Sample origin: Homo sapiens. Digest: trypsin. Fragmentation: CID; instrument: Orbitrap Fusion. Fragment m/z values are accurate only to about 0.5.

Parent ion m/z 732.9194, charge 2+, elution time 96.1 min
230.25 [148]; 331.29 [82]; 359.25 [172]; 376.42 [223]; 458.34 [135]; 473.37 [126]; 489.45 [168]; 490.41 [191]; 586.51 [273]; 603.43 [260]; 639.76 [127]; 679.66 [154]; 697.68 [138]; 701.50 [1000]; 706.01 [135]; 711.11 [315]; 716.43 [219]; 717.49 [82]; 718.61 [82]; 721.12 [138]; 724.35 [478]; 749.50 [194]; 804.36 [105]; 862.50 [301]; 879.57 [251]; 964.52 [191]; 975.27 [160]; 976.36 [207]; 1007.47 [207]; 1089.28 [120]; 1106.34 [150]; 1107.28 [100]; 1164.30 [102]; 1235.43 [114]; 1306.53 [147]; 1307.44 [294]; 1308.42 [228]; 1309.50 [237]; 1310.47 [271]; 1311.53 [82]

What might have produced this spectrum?
1) (tmt)-ATVC(cam)WELK(tmt) [99%]

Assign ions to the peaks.
mz,ion
359.25,y1-NH3
376.42,y1
473.37,a3
489.45,y2
724.35,precursor-H2O 2+
804.36,y4
964.52,y5
976.36,b6

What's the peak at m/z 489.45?
The peak at m/z 489.45 comes from y2, that is, the last 2 residues (LK), charge 1+.

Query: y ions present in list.
y1, y2, y4 and y5.

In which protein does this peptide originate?
Elongator complex protein 6 (ELP6, Q0PNE2), residues 168 to 175.

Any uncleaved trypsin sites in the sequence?
Zero missed sites.